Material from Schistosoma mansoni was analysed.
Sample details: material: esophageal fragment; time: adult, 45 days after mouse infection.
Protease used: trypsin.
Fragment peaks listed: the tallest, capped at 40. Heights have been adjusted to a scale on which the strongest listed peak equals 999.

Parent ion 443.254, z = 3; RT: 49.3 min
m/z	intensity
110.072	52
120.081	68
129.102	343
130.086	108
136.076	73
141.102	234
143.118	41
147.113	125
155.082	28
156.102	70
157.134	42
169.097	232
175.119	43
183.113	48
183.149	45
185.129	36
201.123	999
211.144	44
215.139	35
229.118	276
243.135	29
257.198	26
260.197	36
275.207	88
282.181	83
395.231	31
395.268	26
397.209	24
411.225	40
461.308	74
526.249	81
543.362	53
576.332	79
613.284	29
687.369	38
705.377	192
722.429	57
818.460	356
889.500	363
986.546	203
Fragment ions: y1 (147.113) | y2 (275.207) | y4 (461.308) | y5 (576.332) | y6 (705.377) | y7 (818.460) | y8 (889.500) | y9 (986.546) | b2 (229.118) | y1-H2O (129.102) | y1-NH3 (130.086) | y2-H2O (257.198) | y6-H2O (687.369) | a2 (201.123) | int(PA-CO) (141.102) | int(AL-CO) (157.134) | int(PA) (169.097) | int(LP-CO) (183.149) | int(AL) (185.129) | int(LP) (211.144) | int(LE-CO) (215.139) | int(LE) (243.135) | int(LPA) (282.181) | int(ILPA) (395.268) | int(PALE) (411.225) | int(PALED) (526.249) | int(PALEDS) (613.284)
Call: DILPALEDSVKK 0.99
Calculated monoisotopic mass: 1326.7395 Da
Order not shown by the fragments: D1-I2, S9-V10